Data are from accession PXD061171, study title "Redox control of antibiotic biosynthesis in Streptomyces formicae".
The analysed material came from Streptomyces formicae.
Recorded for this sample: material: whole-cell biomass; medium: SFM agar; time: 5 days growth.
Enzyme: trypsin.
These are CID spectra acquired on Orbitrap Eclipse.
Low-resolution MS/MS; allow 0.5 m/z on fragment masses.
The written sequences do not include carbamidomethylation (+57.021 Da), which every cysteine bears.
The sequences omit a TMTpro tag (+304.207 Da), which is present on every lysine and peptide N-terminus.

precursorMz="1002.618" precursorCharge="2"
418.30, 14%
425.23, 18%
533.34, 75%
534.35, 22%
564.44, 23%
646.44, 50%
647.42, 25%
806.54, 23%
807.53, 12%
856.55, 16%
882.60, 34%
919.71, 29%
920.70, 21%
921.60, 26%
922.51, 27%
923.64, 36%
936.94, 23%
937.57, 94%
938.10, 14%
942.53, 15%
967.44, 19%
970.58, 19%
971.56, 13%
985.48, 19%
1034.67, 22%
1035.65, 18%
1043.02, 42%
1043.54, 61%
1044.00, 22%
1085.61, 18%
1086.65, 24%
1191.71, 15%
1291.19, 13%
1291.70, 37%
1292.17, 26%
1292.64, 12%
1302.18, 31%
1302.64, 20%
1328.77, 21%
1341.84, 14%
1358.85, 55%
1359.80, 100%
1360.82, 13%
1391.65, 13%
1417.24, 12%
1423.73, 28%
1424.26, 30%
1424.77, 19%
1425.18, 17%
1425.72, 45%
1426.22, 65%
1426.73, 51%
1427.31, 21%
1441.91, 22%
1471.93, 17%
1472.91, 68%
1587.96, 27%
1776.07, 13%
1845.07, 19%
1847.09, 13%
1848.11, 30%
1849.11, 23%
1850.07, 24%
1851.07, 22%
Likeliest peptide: LDLPAGVDIEIKL
Certainty: confident, 99%
Molecular formula: C80[13C]14H160N16[15N]4O26
Matched intensity: 26%
Bonds covered: 7 of 12
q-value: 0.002
Neutral mass: 2003.221 Da
Residues whose order the peaks leave open: P4-V7, E10-I11, K12-L13
Peak assignments: 564.44: y(2), 806.54: y(4), 919.71: y(5), 1034.67: y(6), 1358.85: y(10), 1471.93: y(11), 418.30: b(1), 533.34: b(2), 646.44: b(3), 970.58: b(7), 1085.61: b(8), 1341.84: y(10)-NH3, 534.35: b(2) isotope, 647.42: b(3) isotope, 807.53: y(4) isotope, 920.70: y(5) isotope, 971.56: b(7) isotope, 1035.65: y(6) isotope